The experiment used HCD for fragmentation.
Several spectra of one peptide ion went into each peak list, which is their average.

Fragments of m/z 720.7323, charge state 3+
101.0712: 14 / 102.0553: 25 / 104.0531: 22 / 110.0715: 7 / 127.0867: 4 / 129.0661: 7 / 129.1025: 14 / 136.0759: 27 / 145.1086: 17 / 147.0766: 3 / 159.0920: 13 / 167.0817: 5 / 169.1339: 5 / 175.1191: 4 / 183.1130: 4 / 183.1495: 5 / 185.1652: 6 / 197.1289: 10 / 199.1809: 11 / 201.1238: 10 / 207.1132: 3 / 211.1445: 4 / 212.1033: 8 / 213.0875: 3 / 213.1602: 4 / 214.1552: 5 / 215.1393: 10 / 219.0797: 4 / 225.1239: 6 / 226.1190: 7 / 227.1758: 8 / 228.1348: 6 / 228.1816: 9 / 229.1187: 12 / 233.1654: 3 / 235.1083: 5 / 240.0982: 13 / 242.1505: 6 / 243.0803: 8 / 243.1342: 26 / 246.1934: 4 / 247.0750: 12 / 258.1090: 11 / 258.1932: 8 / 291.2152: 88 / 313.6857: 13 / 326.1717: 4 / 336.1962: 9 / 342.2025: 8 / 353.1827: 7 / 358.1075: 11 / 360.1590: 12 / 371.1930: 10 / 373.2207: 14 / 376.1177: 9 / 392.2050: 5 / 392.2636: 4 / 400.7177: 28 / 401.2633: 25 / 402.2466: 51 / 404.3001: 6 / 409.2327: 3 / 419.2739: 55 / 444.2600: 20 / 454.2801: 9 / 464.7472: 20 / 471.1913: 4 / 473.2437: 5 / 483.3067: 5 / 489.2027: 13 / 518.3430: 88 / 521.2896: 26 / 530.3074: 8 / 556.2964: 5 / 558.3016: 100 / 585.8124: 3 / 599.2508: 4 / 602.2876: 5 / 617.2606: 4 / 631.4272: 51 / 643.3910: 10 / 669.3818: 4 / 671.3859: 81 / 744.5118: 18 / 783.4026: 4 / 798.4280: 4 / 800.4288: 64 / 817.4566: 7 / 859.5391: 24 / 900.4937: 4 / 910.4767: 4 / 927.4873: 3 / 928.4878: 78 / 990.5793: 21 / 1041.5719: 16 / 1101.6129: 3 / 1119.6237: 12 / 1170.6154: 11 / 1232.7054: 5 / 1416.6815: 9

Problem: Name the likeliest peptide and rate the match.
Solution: (+144.10)-IDANIEQLEMDLLVQK(+144.10) (near certain, 99%)

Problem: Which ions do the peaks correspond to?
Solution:
558.3016 b4
291.2152 y1
518.3430 y3
671.3859 b5
928.4878 b7
800.4288 b6
419.2739 y2
631.4272 y4
402.2466 y2-NH3
243.1342 internal IE
401.2633 y2-H2O
102.0553 imm(E)
859.5391 y6
104.0531 imm(M)
990.5793 y7
444.2600 b3
744.5118 y5
145.1086 intact tag
1041.5719 b8
101.0712 imm(Q)
373.2207 b2
489.2027 internal LEMD
240.0982 internal EQ-H2O
229.1187 internal DL
360.1590 internal MDL
1119.6237 y8
247.0750 internal MD
358.1075 internal EMD-H2O
1170.6154 b9
258.1090 internal EQ
199.1809 internal LL-CO
643.3910 a5
201.1238 internal DL-CO
371.1930 internal IEQ
215.1393 internal IE-CO
1416.6815 b11
376.1177 internal EMD
342.2025 internal DLL
227.1758 internal LL
530.3074 a4
258.1932 b1
353.1827 internal IEQ-H2O
225.1239 internal IE-H2O
242.1505 internal QL
185.1652 internal LV-CO
228.1348 internal NI
214.1552 internal QL-CO
473.2437 internal MDLL
1232.7054 y9
900.4937 a7
219.0797 internal MD-CO
213.1602 internal LV
910.4767 b7-H2O
783.4026 b6-NH3
1101.6129 y8-H2O

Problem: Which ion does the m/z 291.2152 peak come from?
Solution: Peak m/z 291.2152 -> y1: the last residue (K), charge 1+.

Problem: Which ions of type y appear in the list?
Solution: y1, y2, y3, y4, y5, y6, y7, y8 and y9.

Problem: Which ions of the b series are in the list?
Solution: b1, b2, b3, b4, b5, b6, b7, b8, b9 and b11.